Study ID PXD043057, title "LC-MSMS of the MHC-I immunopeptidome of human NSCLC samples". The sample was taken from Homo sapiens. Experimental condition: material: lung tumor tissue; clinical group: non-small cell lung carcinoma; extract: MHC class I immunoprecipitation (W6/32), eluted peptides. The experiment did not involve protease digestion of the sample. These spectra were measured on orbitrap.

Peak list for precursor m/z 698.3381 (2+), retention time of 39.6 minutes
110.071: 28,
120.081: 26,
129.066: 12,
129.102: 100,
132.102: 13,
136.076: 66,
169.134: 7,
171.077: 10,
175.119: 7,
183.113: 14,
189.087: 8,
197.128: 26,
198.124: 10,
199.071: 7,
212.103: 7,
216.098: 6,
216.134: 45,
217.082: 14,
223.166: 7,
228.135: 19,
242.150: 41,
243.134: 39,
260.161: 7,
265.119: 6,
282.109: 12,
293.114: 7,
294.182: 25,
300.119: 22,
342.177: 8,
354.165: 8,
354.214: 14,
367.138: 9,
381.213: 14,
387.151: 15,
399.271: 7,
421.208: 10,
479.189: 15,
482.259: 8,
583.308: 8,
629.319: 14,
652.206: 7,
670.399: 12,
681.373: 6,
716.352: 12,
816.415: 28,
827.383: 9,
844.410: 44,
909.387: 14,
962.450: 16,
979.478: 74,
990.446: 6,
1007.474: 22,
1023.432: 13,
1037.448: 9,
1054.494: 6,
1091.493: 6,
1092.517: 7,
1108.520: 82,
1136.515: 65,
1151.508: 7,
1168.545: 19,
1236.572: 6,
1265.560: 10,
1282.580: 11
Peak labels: y1 (132.102), y2 (260.161), y8 (1054.494), y9 (1168.545), y10 (1282.580), b2 (228.135), b3 (342.177), b5 (629.319), b6 (716.352), b7 (844.410), b8 (1007.474), b9 (1136.515), y2-18 (242.150), y2-17 (243.134), y9-17 (1151.508), y10-17 (1265.560), b7-17 (827.383), b8-17 (990.446), a7 (816.415), a8 (979.478), a9 (1108.520), imm(Y) (136.076)
Interpretation: LNNMRSQYEQL, probability 0.99
Mods: none; Calculated mass: 1394.6612 Da; Error: +0.3 ppm; Bonds covered: 9 of 10; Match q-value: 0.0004; Protein: Keratin, type I cytoskeletal 10 (KRT10, P13645); Organism: Homo sapiens; Measured neutral mass: 1394.662 Da